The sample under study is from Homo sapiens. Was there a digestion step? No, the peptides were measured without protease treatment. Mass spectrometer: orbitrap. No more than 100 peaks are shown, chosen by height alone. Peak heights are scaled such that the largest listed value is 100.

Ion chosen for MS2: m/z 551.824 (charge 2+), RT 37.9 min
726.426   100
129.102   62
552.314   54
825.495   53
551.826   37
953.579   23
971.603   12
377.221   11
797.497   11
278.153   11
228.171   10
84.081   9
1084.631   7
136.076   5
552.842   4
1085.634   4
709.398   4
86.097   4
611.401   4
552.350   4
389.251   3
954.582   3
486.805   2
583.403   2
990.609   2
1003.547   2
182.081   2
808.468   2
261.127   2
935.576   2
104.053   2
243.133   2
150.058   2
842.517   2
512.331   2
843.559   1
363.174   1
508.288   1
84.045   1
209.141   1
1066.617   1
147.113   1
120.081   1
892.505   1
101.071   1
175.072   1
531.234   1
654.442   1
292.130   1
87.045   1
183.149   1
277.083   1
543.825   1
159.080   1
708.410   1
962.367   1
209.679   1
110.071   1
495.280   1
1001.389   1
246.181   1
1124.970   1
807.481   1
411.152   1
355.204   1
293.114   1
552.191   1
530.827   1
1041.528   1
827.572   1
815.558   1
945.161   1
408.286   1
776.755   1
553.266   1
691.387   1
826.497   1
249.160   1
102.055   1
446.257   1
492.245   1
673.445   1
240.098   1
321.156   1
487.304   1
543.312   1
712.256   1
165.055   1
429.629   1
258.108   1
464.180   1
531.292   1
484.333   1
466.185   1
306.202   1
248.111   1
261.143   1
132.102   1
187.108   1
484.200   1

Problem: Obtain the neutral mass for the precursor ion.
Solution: 1101.633 Da, the result of (m/z minus 1.00728) times 2.

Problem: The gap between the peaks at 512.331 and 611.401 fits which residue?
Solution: A residue mass of 99.068, that of valine (V), matches the observed gap of 99.070.

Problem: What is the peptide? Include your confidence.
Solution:
- KRVQVDVKM [secure, 98%]

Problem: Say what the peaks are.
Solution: y1 at 150.058; y2 at 278.153; y3 at 377.221; y4 at 492.245; b4 at 512.331; b5 at 611.401; b5++ at 306.202; b6 at 726.426; b7 at 825.495; y2-NH3 at 261.127; b6-H2O at 708.410; b6-NH3 at 709.398; b6-NH3++ at 355.204; b7-H2O at 807.481; b7-NH3 at 808.468; b8-H2O at 935.576; a4 at 484.333; a5 at 583.403; a7 at 797.497; precursor-NH3++ at 543.312; precursor++ at 551.826; int. VK at 228.171; imm(Q-NH3) at 84.045; imm(K-NH3) at 84.081; imm(Q) at 101.071; imm(M) at 104.053; b7 13C at 826.497

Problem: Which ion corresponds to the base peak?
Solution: m/z 726.426 corresponds to b6, i.e. the first 6 residues (KRVQVD), charge 1+.